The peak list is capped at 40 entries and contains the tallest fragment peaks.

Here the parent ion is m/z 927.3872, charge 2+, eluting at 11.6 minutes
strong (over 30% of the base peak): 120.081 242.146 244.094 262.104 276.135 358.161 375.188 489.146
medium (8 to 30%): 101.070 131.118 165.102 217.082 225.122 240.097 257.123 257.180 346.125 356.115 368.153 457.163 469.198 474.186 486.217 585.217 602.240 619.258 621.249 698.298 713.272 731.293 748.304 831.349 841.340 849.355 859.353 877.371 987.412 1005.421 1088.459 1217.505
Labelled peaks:
- imm. Q, 101.070
- imm. F, 120.081
- internal SE, 217.082
- y2-H2O, 244.094
- internal QQ, 257.123
- y2, 262.104
- b2, 276.135
- internal SEE, 346.125
- y3-NH3, 358.161
- y3, 375.188
- internal QSEE, 474.186
- y4-H2O, 486.217
- y5, 619.258
- b5, 621.249
- y6, 748.304
- y7, 849.355
- b7-H2O, 859.353
- b7, 877.371
- b8-H2O, 987.412
- b8, 1005.421
- b9-H2O, 1088.459
- b10-H2O, 1217.505
Match: FQSEEQQQTEDELQD (confidence 99%)
Modified residues: none; Monoisotopic mass: 1852.7599 Da; Error: -0.0 ppm; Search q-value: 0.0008; Specificity: one end was not made by the enzyme

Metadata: The digestion used trypsin.